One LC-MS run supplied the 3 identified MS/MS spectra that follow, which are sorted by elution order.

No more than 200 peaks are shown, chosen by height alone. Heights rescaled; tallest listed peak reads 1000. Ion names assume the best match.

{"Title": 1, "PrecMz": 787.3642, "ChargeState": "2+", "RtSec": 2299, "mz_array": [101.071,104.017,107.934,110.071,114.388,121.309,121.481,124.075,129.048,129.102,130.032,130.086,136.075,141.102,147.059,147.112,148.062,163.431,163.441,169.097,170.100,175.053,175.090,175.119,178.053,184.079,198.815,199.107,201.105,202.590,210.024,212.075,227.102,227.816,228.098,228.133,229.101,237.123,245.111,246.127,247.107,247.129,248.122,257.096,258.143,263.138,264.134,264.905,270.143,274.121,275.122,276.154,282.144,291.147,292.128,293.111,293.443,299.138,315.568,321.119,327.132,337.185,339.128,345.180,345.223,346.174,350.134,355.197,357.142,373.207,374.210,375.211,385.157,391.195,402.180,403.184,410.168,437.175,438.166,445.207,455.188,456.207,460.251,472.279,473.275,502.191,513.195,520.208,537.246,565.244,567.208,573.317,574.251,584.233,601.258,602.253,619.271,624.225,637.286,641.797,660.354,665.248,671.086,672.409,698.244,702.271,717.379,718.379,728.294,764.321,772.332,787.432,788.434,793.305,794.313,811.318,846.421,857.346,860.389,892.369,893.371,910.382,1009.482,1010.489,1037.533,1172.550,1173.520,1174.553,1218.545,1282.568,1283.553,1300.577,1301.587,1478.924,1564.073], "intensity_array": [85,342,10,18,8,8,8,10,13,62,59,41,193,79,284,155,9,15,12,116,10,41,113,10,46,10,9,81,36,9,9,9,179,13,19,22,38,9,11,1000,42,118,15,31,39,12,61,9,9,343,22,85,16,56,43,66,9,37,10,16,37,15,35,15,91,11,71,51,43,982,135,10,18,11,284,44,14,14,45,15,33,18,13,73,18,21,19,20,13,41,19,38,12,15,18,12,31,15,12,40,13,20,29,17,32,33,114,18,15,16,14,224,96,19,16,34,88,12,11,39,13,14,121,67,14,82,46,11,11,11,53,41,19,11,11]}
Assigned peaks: 147.112 y1 +K, 276.154 y2 +E, 373.207 y3 +P, 472.279 y4 +V, 573.317 y5 +T, 660.354 y6 +S, 717.379 y7 +G, 846.421 y8 +E, 1009.482 y9 +Y, 1172.550 y10 +Y, 274.121 b2 +C[+71.0371]V, 402.180 b3 +Q, 565.244 b4 +Y, 857.346 b6 +YE, 129.102 y1-H2O, 130.086 y1-NH3, 258.143 y2-H2O, 355.197 y3-H2O, 641.797 y11-H2O 2+, 385.157 b3-NH3, 147.059 a1, 246.127 a2, 537.246 a4, 199.107 internal-PE-CO, 227.102 internal-PE, 228.133 internal-VQ, 264.134 internal-QY-CO, 292.128 internal-QY, 293.111 internal-YE, 299.138 internal-YY-CO, 327.132 internal-YY, 350.134 internal-YEG, 391.195 internal-VQY, 455.188 internal-QYY, 513.195 internal-YYEG, 584.233 internal-QYYE, 101.071 imm Q, 136.075 imm Y, 148.062 a1 13C, 247.129 a2 13C, 275.122 b2 13C, 374.210 y3 13C, 375.211 y3 13C2, 403.184 b3 13C, 718.379 y7 13C, 1010.489 y9 13C
Likeliest peptide: C[+71.0371]VQYYEGSTVPEK
Assignment confidence: high

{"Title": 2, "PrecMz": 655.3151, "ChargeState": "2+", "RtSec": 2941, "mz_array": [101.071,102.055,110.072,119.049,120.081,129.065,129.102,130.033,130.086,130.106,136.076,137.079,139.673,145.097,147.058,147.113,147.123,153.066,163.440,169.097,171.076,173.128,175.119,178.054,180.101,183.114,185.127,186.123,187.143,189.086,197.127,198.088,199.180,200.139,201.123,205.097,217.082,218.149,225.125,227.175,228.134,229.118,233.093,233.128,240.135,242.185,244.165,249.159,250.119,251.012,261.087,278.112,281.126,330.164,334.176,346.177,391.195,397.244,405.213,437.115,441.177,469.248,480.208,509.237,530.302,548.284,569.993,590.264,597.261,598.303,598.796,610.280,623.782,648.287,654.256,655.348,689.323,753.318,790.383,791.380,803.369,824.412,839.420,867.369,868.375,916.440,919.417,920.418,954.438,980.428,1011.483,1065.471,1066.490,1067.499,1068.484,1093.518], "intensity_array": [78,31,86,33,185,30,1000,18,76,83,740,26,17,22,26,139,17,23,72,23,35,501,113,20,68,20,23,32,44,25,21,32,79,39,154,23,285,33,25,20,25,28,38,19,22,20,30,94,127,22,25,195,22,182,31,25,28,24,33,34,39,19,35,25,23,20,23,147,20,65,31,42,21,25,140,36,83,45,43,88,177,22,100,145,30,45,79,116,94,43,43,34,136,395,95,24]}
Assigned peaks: 147.113 y1 +K, 218.149 y2 +A, 480.208 y4 +M[+15.9949]D, 753.318 y6 +VC[+71.0371], 867.369 y7 +N, 1093.518 y9 +LL, 217.082 b2 +TD, 330.164 b3 +L, 129.102 y1-H2O, 130.086 y1-NH3, 200.139 y2-H2O, 201.123 y2-NH3, 689.323 y6-CH4SO, 803.369 y7-CH4SO, 189.086 a2, 130.106 y1-H2O 13C, 868.375 y7 13C
Likeliest peptide: TDLLNVC[+71.0371]M[+15.9949]DAK
Assignment confidence: high

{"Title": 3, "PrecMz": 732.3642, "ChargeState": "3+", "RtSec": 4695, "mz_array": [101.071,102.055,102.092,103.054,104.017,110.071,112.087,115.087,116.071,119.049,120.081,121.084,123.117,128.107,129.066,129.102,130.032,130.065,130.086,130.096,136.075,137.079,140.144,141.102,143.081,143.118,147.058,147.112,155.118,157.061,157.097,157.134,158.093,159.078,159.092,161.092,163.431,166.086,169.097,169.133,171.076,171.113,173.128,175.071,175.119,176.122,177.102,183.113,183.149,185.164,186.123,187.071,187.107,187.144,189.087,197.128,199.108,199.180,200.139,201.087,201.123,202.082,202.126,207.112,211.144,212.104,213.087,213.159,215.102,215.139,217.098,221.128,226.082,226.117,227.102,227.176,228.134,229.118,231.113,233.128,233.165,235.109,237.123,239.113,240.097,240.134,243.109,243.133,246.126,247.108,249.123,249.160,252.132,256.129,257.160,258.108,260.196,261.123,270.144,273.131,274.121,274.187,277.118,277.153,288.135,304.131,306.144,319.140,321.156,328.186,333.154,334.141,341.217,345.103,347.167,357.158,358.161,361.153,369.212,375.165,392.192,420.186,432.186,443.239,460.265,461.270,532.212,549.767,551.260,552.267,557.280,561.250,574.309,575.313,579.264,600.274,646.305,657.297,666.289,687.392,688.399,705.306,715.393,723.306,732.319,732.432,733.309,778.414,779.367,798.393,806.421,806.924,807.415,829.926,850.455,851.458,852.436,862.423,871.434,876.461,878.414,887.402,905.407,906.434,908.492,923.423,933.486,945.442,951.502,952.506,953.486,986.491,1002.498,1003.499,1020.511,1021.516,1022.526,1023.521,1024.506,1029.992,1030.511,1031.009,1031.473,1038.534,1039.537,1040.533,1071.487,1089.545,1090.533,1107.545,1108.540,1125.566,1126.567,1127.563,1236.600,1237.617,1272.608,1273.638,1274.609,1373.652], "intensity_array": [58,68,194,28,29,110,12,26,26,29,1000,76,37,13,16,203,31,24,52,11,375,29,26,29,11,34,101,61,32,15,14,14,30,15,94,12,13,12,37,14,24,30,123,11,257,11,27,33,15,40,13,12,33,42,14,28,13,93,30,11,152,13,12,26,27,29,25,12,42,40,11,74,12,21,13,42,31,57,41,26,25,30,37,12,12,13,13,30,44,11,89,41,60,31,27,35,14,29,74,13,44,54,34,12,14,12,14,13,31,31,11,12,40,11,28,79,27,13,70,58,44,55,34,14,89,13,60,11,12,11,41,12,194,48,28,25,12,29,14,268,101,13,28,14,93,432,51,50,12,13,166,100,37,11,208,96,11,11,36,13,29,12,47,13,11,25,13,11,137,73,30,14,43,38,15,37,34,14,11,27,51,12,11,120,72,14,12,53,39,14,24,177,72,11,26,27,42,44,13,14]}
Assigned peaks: 175.119 y1 +R, 274.187 y2 +V, 460.265 y3 +W, 574.309 y4 +N, 687.392 y5 +I, 850.455 y6 +Y, 951.502 y7 +T, 1038.534 y8 +S, 1125.566 y9 +S, 201.123 b2 +LS, 375.165 b3 +C[+71.0371], 923.423 b9, 158.093 y1-NH3, 257.160 y2-NH3, 443.239 y3-NH3, 557.280 y4-NH3, 933.486 y7-H2O, 1021.516 y8-NH3, 1107.545 y9-H2O, 1108.540 y9-NH3, 183.113 b2-H2O, 357.158 b3-H2O, 600.274 b6-H2O, 657.297 b7-H2O, 905.407 b9-H2O, 173.128 a2, 129.102 internal-VG-CO, 157.061 internal-SS-H2O, 157.097 internal-VG, 161.092 internal-ST-CO, 171.076 internal-ST-H2O, 175.071 internal-SS, 189.087 internal-ST, 200.139 internal-IN-CO, 202.082 internal-GSG, 207.112 internal-FS-CO, 217.098 internal-FS-H2O, 221.128 internal-FT-CO, 228.134 internal-IN, 231.113 internal-FT-H2O, 235.109 internal-FS, 246.126 internal-C[+71.0371]V-CO, 249.123 internal-FT, 249.160 internal-YI-CO, 274.121 internal-C[+71.0371]V, 277.153 internal-YI, 288.135 internal-GFT-H2O, 306.144 internal-GFT, 361.153 internal-SC[+71.0371]V, 112.087 imm R-NH3, 120.081 imm F, 136.075 imm Y, 159.092 imm W, 121.084 imm F 13C, 137.079 imm Y 13C, 176.122 y1 13C, 202.126 b2 13C, 358.161 b3-H2O 13C, 461.270 y3 13C, 575.313 y4 13C, 688.399 y5 13C, 851.458 y6 13C, 952.506 y7 13C, 1022.526 y8-NH3 13C, 1023.521 y8-NH3 13C2, 1039.537 y8 13C, 1040.533 y8 13C2, 1126.567 y9 13C, 1127.563 y9 13C2
Likeliest peptide: LSC[+71.0371]VGSGFTFSSTYINWVR
Assignment confidence: high

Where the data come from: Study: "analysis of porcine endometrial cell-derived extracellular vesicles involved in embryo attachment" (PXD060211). The sample was prepared from Sus scrofa domesticus. EVs isolated from serum-free conditioned medium of primary endometrial cells; proteins separated by 12.5% SDS-PAGE, in-gel trypsin digestion; nano-RP C18 LC (100 min gradient) on Q Exactive Plus, DDA; emPAI quantification. Conditions of this sample: strain: primary endometrial cells; material: extracellular vesicles from cell culture medium; medium: DMEM without fetal bovine serum. Cleaved with trypsin.